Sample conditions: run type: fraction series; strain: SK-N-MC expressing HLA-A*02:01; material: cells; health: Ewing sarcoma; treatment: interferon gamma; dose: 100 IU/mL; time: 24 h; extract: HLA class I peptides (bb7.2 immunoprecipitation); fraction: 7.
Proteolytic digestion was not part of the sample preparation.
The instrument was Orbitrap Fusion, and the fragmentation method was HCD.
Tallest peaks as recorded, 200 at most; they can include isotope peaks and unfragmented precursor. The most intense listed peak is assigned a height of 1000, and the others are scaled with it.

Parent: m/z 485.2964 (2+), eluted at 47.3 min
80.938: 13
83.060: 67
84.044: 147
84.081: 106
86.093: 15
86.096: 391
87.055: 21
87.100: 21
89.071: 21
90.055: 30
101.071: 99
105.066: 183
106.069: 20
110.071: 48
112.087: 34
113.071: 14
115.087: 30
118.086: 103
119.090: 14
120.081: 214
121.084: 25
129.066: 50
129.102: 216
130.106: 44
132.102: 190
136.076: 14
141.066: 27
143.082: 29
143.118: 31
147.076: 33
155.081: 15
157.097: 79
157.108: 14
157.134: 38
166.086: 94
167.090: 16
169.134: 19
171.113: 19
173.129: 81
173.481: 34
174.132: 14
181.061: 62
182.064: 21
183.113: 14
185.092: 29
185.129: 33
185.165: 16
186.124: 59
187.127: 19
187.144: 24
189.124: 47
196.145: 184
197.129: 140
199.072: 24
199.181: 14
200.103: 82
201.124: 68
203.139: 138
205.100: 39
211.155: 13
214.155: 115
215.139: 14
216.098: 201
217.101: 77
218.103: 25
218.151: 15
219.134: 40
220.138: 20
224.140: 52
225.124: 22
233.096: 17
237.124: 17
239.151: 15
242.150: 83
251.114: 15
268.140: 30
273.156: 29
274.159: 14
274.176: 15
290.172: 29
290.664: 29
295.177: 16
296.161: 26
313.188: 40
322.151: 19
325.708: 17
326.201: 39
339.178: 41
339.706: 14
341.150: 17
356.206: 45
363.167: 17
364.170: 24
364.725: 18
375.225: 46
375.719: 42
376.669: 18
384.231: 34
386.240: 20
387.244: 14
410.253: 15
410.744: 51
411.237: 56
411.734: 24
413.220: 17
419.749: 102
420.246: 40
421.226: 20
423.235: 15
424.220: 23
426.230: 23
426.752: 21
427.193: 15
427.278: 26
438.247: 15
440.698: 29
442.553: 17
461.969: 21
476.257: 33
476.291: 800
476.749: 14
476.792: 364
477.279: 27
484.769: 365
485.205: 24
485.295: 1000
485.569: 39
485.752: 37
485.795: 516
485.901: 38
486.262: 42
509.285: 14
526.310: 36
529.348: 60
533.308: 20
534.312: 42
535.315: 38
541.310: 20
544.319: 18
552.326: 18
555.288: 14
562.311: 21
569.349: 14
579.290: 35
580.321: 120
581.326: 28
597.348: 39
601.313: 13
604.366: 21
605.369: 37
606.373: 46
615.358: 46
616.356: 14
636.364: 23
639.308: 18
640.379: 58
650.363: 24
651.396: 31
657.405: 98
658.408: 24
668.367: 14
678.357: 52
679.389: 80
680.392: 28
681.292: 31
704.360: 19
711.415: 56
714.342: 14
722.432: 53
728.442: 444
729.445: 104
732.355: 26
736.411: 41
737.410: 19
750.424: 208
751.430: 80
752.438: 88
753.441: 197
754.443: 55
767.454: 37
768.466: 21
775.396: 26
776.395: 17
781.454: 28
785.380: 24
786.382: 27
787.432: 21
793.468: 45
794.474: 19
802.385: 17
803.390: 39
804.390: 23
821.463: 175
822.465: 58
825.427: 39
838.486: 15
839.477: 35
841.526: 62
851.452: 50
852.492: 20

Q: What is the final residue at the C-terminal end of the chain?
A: Residue: leucine or isoleucine (L/I).

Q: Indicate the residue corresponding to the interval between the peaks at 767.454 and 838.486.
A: The spacing of 71.032 matches alanine (A), whose residue mass is 71.037.

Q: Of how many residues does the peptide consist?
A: The peptide is 9 residues long.

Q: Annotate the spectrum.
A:
ion	m/z
y1	132.102
y2	203.139
y3	274.176
y5	529.348
y6	657.405
y7	728.442
y7²⁺	364.725
y8	841.526
b2	242.150
b3	313.188
b5	597.348
b7	767.454
b7²⁺	384.231
b8	838.486
b8²⁺	419.749
y2-H2O	185.129
y6-NH3	640.379
y7-NH3	711.415
b2-H2O	224.140
b2-NH3	225.124
b3-H2O	295.177
b3-NH3	296.161
b4-H2O	423.235
b4-NH3	424.220
b5-NH3	580.321
b5-H2O²⁺	290.172
b5-NH3²⁺	290.664
b6-NH3	679.389
b6-H2O²⁺	339.706
b7-NH3	750.424
b7-H2O²⁺	375.225
b7-NH3²⁺	375.719
b8-NH3	821.463
b8-H2O²⁺	410.744
b8-NH3²⁺	411.237
a1	101.071
a2	214.155
a5	569.349
prec-H2O²⁺	476.291
prec²⁺	485.295
AA-CO internal	115.087
AA internal	143.082
VA-CO internal	143.118
VA internal	171.113
AQ internal	200.103
AQR internal	356.206
imm Q-NH3	84.044
imm L/I	86.096
imm R-NH3	112.087
imm L/I iso1	87.100
b8²⁺ iso1	420.246
prec-H2O²⁺ iso1	476.792
prec²⁺ iso1	485.795
b5-NH3 iso1	581.326
y6 iso1	658.408
b6-NH3 iso1	680.392
y7 iso1	729.445
b7-NH3 iso1	751.430
b8-NH3 iso1	822.465

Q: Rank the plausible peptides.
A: QLAQRVAAL
Confidence: almost certain
Likely interfering peptide: SPNQKLLAV [z=2] - y1 118.086, b2 185.092, y2 189.124, b4 427.193, b5 555.288, b7 781.454, b8 852.492